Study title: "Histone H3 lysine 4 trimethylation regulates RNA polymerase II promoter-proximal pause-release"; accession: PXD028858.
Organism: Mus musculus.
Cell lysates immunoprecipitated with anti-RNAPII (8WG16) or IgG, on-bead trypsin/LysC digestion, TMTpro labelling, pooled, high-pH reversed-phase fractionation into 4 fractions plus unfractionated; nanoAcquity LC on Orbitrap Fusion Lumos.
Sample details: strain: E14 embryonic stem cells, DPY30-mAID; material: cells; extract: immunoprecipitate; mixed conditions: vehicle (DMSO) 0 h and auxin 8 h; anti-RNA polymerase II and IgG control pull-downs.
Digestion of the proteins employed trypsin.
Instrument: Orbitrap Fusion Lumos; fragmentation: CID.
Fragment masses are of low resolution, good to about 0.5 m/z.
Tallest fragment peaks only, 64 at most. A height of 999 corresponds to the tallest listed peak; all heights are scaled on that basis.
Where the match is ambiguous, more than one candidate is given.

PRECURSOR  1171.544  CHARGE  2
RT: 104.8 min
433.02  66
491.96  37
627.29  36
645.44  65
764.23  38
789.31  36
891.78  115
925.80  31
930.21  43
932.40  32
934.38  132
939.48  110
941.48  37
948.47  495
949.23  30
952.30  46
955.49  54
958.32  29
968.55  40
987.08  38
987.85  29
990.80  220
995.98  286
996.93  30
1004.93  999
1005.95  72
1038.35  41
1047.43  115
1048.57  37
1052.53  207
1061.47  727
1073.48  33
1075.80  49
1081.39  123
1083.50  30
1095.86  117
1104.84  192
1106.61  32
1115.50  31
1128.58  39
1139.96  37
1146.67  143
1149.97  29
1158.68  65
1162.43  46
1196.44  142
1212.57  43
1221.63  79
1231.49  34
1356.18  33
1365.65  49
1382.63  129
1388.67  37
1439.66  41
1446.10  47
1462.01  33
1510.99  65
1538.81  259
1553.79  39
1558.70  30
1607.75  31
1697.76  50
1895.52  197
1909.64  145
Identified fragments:
- 1146.67: y10
- 1553.79: y13 +YED
- 1697.76: y15 +GS
- 1909.64: y17 +PD
- 433.02: b3 +RYL
- 645.44: b5 +PD
- 789.31: b7 +GS
- 952.30: b8 +Y
- 1081.39: b9 +E
- 1196.44: b10 +D
- 1382.63: b11 +W
- 1439.66: b12 +G
- 1538.81: b13 +V
- 891.78: b15^2+ +DE
- 1895.52: b16 +L
- 948.47: b16^2+
- 1004.93: b17^2+ +I
- 1061.47: b18^2+ +I
- 1104.84: b19^2+ +S
- 1128.58: y10-H2O
- 627.29: b5-H2O
- 934.38: b8-H2O
- 1365.65: b11-NH3
- 939.48: b16-H2O^2+
- 995.98: b17-H2O^2+
- 1052.53: b18-H2O^2+
- 1162.43: parent-H2O^2+
Best candidate: RYLPDGSYEDWGVDELIISD, probability 0.99
Mods: none | Theoretical neutral mass: 2341.0750 Da | Intensity explained: 73% | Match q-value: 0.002 | Taxon: Mus musculus | Precursor neutral mass: 2341.073 Da | Residues the ladder does not order: R1-L3, P4-D5, G6-S7, D14-E15